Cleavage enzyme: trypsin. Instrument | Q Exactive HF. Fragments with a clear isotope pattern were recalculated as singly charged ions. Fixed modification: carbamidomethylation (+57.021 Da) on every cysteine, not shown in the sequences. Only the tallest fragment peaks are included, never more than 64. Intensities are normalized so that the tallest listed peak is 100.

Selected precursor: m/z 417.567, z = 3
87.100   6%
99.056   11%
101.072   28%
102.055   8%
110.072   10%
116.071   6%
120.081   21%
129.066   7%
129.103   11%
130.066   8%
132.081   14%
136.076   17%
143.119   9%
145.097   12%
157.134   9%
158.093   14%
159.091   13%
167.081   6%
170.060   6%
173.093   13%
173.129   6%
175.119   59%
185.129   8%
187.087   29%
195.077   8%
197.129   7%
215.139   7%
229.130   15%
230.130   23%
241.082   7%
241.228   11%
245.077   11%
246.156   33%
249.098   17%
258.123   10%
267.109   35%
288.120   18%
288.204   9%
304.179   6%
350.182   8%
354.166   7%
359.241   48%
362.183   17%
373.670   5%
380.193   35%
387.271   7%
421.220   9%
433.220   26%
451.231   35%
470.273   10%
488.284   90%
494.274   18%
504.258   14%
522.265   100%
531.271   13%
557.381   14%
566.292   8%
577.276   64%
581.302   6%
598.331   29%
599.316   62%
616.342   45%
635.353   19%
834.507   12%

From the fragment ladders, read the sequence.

The precursor at m/z 417.567 with charge 3+ has a neutral mass of 1249.679 Da.

y series from the C-terminal end, starting value H2O + H+ (19.018):
y1 175.119: +156.101 = R
y2 246.156: +71.037 = A
y3 359.241: +113.085 = L/I
y4 488.284: +129.043 = E
y5 616.342: +128.058 = Q
From: last y ion; to: whole peptide (MH+); difference: 634.34 = an unresolved gap

The b ladder begins at 1.007 (a proton) and is read from the N-terminus:
b2 267.109: +266.102 = maybe E + H; order not shown
b3 380.193: +113.084 = L/I
b4 451.231: +71.038 = A
b5 522.265: +71.034 = A
b6 635.353: +113.088 = L/I

These singly charged ions give only part of the sequence: {266.102}LAALQELAR. Leu and Ile weigh the same, so both are written L.

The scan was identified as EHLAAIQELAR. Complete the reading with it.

Gap 266.102 -> EH (266.102)
Total: 1249.678 Da calculated, 1249.679 Da from the precursor.

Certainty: 99%
Fragment assignments: 101.072 imm. Q | 102.055 a1 | 110.072 imm. H | 157.134 internal LA-CO | 158.093 y1-NH3 | 175.119 y1 | 185.129 internal LA | 229.130 y2-NH3 | 246.156 y2 | 249.098 b2-H2O | 267.109 b2 | 359.241 y3 | 362.183 b3-H2O | 380.193 b3 | 433.220 b4-H2O | 451.231 b4 | 470.273 y4-H2O | 488.284 y4 | 494.274 a5 | 504.258 b5-H2O | 522.265 b5 | 598.331 y5-H2O | 599.316 y5-NH3 | 616.342 y5 | 635.353 b6